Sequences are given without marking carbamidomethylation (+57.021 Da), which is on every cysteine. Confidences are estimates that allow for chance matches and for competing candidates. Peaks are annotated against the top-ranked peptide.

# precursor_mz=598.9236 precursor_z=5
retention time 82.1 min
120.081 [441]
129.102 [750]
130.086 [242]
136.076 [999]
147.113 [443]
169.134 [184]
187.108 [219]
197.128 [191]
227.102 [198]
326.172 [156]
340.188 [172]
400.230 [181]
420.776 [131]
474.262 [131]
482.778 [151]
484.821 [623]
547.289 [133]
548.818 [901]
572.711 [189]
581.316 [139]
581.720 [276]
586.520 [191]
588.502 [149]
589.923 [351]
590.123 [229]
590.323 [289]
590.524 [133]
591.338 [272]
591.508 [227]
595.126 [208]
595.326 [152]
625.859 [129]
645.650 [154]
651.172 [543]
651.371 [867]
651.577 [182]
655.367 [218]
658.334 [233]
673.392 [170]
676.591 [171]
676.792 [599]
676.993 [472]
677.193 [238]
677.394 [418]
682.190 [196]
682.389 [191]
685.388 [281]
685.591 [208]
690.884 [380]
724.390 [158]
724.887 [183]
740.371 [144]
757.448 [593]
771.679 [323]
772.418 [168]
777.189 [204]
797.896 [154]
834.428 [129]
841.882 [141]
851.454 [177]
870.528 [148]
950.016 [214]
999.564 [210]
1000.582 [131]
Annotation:
  147.11 y1
  655.37 y11++
  690.88 y12++
  772.42 y13++
  851.45 y15++
  400.23 b3
  740.37 b6
  547.29 b9++
  724.39 b13++
  129.10 y1-H2O
  130.09 y1-NH3
  595.33 precursor-H2O^5
  120.08 imm(F)
  136.08 imm(Y)
  724.89 b13++ M+1
Assignment: KRDPNEPQKPVSAYALFFRDTQAAIK
Estimated probability: 90%
Mods: none | Elemental formula: C135H212N38O39 | Explained intensity: 27% | Bonds covered: 8 of 25 | From protein: TOX high mobility group box family member 3-like isoform X1 (LOC113506970, A0A7E5WZG3) | Protein's organism: Trichoplusia ni | Observed mass: 2989.582 Da

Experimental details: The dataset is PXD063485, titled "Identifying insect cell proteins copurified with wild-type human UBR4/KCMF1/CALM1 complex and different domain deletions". Sample species: Trichoplusia ni. Experimental condition: strain: High Five cells; material: purified recombinant human UBR4/KCMF1/CALM1 complex with copurified insect proteins; extract: HisTrap affinity and size-exclusion purification. Cleavage enzyme: trypsin. The peptide ions were fragmented by HCD; the mass spectrometer was Orbitrap Exploris 480.